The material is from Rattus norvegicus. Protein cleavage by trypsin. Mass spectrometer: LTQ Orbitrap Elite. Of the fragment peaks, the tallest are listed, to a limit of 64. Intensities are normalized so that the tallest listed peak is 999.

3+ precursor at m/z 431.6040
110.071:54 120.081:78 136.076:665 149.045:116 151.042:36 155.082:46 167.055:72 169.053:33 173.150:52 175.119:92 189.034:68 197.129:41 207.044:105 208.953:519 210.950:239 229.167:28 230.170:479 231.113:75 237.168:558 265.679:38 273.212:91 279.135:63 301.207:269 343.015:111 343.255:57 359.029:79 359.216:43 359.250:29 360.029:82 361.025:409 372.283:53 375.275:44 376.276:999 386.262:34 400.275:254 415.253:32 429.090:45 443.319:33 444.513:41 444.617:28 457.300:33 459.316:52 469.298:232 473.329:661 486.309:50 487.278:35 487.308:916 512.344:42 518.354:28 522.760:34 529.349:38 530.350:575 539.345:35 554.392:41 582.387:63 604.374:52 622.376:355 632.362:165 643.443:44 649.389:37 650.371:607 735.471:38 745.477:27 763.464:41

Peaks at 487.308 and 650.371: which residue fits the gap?
The step is 163.063; tyrosine (Y) has residue mass 163.063 and matches it.

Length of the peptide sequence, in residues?
8 residues.

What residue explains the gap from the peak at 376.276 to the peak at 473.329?
The observed gap, 97.053, agrees with the residue mass of proline (P), 97.053.

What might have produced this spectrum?
(tmt)-AVSYLGPK(tmt) 99%

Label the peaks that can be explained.
mz,ion
376.276,y1
473.329,y2
237.168,y2++
530.350,y3
265.679,y3++
301.207,b1
400.275,b2
487.308,b3
650.371,b4
359.250,y1-NH3
469.298,b3-H2O
632.362,b4-H2O
273.212,a1
372.283,a2
459.316,a3
622.376,a4
155.082,internal GP
136.076,immonium Y
230.170,intact tag

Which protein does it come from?
Copper transport protein ATOX1 (Atox1, Q9WUC4), residues 61 to 68.

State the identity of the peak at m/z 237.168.
m/z 237.168 = y2++; the last 2 residues (PK), charge 2+.